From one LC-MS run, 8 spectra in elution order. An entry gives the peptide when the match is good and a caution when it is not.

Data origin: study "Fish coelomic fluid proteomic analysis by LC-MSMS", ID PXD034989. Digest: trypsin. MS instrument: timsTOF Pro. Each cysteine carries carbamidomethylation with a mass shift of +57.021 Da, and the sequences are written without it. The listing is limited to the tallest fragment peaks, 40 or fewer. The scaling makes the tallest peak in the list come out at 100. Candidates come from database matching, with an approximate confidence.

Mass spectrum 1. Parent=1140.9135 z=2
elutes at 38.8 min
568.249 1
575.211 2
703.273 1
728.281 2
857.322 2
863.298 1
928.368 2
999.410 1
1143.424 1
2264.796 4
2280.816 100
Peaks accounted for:
568.249	y4
728.281	y5
857.322	y6
928.368	y7
999.410	y8
575.211	b5
703.273	b6
863.298	b7
2280.816	parent
Ranking:
1. LCEGDQCQCMAAECCNFK	90%

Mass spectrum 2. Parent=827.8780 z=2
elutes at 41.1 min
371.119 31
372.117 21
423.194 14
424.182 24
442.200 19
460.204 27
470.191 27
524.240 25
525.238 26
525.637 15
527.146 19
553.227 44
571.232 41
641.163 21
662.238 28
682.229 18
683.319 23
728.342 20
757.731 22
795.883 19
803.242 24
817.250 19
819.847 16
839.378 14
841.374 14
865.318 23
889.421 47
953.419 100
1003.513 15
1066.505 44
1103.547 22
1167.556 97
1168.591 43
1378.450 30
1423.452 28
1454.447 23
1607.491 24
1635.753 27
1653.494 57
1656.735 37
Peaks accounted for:
423.194	y3
524.240	y4
839.378	y7
953.419	y8
1066.505	y9
1167.556	y10
889.421	y8-CH4SO
525.238	y9-NH3++
371.119	b4-H2O
470.191	b5-H2O
571.232	b6-H2O
Ranking:
1. EGDSVTLNSDLTEM(+15.99)K	90%

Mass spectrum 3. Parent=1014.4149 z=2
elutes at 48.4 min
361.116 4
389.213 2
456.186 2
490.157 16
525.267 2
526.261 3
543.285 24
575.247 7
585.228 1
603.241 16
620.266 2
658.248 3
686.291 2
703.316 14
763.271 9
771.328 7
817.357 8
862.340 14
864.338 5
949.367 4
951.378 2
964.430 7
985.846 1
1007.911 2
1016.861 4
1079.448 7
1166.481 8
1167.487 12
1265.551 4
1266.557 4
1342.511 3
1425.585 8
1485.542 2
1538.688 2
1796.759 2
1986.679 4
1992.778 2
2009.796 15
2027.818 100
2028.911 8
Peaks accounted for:
389.213	y3
543.285	y5
703.316	y6
817.357	y7
964.430	y8
1079.448	y9
1166.481	y10
1265.551	y11
1425.585	y12
1796.759	y15
361.116	b3
490.157	b4
603.241	b5
763.271	b6
862.340	b7
949.367	b8
1485.542	b12
526.261	y5-NH3
686.291	y6-NH3
585.228	b5-H2O
575.247	a5
2027.818	parent
1266.557	y11 iso1
Ranking:
1. CAEELCVSDFNCPGNQK	99%

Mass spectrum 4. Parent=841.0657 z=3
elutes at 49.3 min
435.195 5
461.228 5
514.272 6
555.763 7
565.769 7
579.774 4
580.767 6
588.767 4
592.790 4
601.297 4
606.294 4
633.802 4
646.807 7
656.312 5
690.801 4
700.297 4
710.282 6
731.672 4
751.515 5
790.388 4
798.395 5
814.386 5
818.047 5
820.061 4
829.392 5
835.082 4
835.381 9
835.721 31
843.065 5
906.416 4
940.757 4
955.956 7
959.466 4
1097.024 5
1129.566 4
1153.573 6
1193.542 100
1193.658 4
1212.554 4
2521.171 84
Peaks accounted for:
1193.542	y9
646.807	y10++
1097.024	y18++
731.672	y18+++
1153.573	y19++
588.767	y9-NH3++
555.763	b10-H2O++
1212.554	b11-NH3
606.294	b11-H2O++
656.312	b12-NH3++
835.381	parent-NH3+++
2521.171	parent
Ranking:
1. QSIFHVDAETTVPVQM(+15.99)M(+15.99)HQYK	60%

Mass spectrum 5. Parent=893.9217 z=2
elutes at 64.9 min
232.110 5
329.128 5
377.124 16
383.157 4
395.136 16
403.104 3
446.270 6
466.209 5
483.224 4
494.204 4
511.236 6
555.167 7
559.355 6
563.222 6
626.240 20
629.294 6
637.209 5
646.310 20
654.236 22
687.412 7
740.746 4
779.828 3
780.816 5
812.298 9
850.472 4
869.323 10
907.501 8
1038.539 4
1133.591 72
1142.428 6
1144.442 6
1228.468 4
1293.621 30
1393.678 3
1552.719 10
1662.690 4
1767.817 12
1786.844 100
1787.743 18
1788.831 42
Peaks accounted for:
446.270	y4
559.355	y5
687.412	y6
850.472	y7
907.501	y8
1133.591	y10
1293.621	y11
1552.719	y13
395.136	b3
494.204	b4
654.236	b5
1228.468	b10
377.124	b3-H2O
466.209	a4
626.240	a5
Ranking:
1. FSCVCPEGYQLLGTR	90%

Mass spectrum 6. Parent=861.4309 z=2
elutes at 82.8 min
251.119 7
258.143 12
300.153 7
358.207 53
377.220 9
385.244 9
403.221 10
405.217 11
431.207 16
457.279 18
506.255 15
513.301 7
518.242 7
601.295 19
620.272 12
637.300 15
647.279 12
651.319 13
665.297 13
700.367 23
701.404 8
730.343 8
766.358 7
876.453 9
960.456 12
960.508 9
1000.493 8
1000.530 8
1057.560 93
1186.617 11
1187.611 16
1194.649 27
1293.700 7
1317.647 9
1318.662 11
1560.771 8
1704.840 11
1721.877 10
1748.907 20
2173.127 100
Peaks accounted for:
358.207	y3
457.279	y4
960.508	y8
1057.560	y9
1186.617	y10
1317.647	y11
258.143	b3
405.217	b4
665.297	b6
1560.771	y13-NH3
518.242	b5-H2O
647.279	b6-H2O
377.220	a4
637.300	a6
601.295	PNFLE internal
700.367	PNFLEV internal
Ranking:
1. GSLFMEPNFLEVPNK	99%

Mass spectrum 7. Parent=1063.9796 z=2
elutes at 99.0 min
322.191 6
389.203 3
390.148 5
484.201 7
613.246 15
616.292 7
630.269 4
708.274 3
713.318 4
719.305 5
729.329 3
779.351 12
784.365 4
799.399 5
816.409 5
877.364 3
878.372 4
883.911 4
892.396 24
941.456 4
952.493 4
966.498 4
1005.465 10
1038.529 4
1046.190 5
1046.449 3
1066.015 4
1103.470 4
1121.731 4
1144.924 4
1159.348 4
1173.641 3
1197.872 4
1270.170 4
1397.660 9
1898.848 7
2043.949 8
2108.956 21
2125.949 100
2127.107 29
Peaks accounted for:
322.191	y2
616.292	y4
779.351	y5
1397.660	y10
1898.848	y15
877.364	b8
883.911	y14-NH3++
613.246	b6-H2O
1103.470	b10-H2O
Ranking:
1. DLDADTVM(+15.99)MLINYMYFR	85%

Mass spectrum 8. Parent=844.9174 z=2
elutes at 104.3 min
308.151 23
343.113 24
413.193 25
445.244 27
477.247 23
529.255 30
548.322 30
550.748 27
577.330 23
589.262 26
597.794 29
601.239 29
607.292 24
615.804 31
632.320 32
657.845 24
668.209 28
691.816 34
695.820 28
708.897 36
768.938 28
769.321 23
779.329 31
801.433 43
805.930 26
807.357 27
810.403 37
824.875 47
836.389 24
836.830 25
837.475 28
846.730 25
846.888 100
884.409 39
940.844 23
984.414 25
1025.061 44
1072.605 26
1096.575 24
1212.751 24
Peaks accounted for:
477.247	b4
597.794	y11-H2O++
Ranking:
1. MVVFVIDNSYSMVGK	60%